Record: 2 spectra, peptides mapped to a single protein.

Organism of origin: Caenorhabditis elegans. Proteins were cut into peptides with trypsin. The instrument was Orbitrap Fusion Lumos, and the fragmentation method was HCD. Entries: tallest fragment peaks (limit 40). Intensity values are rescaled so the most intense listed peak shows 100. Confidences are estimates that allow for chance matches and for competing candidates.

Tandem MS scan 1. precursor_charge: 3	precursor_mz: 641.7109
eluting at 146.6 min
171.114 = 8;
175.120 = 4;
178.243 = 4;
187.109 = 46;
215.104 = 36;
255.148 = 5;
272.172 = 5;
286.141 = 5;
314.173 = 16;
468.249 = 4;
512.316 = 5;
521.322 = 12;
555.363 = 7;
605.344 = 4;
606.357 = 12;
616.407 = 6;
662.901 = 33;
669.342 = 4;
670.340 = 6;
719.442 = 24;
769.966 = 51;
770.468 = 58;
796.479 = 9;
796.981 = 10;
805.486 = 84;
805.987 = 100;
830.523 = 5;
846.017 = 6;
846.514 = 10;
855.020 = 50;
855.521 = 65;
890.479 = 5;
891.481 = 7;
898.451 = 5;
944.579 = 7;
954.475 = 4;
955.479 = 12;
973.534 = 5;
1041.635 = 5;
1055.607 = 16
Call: DVVATLLRPQQFGLIPR - confident, 99%
Annotation: 805.987 y14²⁺ 13C, 805.486 y14²⁺, 855.521 y15²⁺ 13C, 770.468 y13²⁺ 13C, 769.966 y13²⁺, 855.020 y15²⁺, 187.109 a2, 215.104 b2, 662.901 y11²⁺, 719.442 y12²⁺, 314.173 b3, 1055.607 y9, 606.357 y10²⁺, 846.514 y15-NH3²⁺, 796.981 y14-H2O²⁺ 13C, 796.479 y14-H2O²⁺, 171.114 int(VA), 555.363 y5, 846.017 y15-H2O²⁺, 272.172 y2, 255.148 y2-NH3, 468.249 b5-H2O, 175.120 y1

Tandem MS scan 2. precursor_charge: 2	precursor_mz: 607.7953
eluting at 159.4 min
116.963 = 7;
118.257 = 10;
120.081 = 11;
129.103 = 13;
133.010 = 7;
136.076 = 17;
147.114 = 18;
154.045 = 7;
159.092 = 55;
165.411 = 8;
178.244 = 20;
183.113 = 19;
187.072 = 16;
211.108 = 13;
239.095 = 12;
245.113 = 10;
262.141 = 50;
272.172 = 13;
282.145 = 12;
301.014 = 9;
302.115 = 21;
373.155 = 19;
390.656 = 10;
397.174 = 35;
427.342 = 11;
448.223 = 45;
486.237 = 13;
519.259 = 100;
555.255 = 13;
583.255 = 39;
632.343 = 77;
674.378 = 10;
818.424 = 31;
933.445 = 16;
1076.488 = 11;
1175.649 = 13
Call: [Gln->pyro-Glu]-QVADWLAWDK - confident, 99%
Annotation: 519.259 y4, 632.343 y5, 159.092 W immonium, 262.141 y2, 448.223 y3, 583.255 b5, 397.174 b4, 818.424 y6, 302.115 int(DW), 183.113 a2, 373.155 int(ADW), 147.114 y1, 187.072 int(AD), 933.445 y7, 211.108 b2, 555.255 a5, 129.103 y1-H2O, 486.237 int(ADWL), 282.145 b3, 245.113 y2-NH3

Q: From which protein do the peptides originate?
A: Phosphoglucomutase-2 (pgm-2, O45934).

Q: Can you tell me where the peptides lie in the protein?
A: QVADWLAWDK (11-20), DVVATLLRPQQFGLIPR (578-594).

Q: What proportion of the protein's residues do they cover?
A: 27 of its 595 residues (5%).